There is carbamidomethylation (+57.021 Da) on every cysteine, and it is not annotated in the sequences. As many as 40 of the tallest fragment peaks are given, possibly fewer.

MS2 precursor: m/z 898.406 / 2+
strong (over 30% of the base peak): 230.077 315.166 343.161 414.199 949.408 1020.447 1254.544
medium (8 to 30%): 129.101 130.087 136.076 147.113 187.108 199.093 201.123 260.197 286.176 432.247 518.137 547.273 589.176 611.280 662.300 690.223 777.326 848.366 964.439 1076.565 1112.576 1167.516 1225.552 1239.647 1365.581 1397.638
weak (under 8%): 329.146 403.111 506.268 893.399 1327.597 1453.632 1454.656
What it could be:
  (+43.01)-ADIAQSFATADDDGDIK	highly likely
Modified residues: carbamylation on the N-terminus
Calculated monoisotopic mass: 1794.7908 Da
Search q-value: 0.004
Precursor neutral mass: 1794.797 Da
Stretches of unproven order: A1-D2, G14-D15
Marked peaks: 147.113 is y1+, 260.197 is y2+, 432.247 is y4+, 547.273 is y5+, 662.300 is y6+, 777.326 is y7+, 848.366 is y8+, 949.408 is y9+, 1020.447 is y10+, 1167.516 is y11+, 1254.544 is y12+, 1453.632 is y14+, 230.077 is b2+, 343.161 is b3+, 414.199 is b4+, 129.101 is y1-H2O+, 130.087 is y1-NH3+, 1365.581 is y13-NH3+, 611.280 is b6-H2O+, 315.166 is a3+, 403.111 is int(DDDG)

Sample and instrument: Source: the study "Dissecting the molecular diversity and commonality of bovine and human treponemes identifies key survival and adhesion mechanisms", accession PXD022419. Sample details: organism: Treponema phagedenis; material: cell pellet. enzyme=trypsin. Instrument = Q Exactive.